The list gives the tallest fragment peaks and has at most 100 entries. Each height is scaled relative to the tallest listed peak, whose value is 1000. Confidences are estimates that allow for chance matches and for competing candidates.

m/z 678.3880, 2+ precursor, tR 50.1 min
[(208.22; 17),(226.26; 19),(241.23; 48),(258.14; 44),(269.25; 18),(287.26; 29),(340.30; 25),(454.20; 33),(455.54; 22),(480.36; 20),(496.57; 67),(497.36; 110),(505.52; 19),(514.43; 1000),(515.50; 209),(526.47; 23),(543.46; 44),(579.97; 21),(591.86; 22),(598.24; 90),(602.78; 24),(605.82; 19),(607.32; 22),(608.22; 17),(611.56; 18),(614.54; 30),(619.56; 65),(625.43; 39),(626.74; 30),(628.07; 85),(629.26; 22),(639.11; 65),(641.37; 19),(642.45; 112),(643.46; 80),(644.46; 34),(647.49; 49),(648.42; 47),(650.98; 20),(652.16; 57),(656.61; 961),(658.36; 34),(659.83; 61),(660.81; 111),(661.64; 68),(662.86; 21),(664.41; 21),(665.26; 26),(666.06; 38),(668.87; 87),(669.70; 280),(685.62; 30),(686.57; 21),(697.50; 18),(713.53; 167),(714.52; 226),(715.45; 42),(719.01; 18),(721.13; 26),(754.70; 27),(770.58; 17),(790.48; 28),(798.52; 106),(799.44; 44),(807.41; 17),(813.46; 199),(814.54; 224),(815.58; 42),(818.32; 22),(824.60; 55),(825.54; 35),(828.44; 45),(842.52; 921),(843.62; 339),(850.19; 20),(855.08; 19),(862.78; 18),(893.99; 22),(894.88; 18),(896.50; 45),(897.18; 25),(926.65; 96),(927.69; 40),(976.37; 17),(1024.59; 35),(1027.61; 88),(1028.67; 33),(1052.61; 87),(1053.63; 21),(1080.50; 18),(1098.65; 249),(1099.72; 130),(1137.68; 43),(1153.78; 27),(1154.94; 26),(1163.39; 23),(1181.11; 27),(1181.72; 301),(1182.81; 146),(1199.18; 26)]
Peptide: TRATLVAEPLER
ID confidence: very high, 99%
Competing matches: none found
Theoretical neutral mass: 1354.7569 Da
Protein's organism: Rhizobium leguminosarum
Observed mass: 1354.761 Da
Stretches of unproven order: P9-L10
Ions assigned: y4 (514.43); y6 (714.52); y7 (813.46); y8 (926.65); y9 (1027.61); y10 (1098.65); y11^2 (628.07); b2 (258.14); b5 (543.46); b6 (642.45); b7 (713.53); b8 (842.52); b10 (1052.61); b11 (1181.72); y2-NH3 (287.26); y4-NH3 (497.36); b2-NH3 (241.23); b5-NH3 (526.47); b8-H2O (824.60); a8 (814.54); prec-H2O^2 (669.70); y4 iso1 (515.50); y6 iso1 (715.45); b8 iso1 (843.62); y8 iso1 (927.69); y9 iso1 (1028.67); b10 iso1 (1053.63); y10 iso1 (1099.72); b11 iso1 (1182.81)

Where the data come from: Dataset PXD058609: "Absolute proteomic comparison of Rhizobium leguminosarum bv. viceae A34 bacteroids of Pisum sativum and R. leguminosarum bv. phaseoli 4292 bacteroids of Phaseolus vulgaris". Sample details: material: root nodule bacteroids. The peptides result from digestion with trypsin. Measured on LTQ Orbitrap (CID). Expect fragment mass errors of up to 0.5 m/z.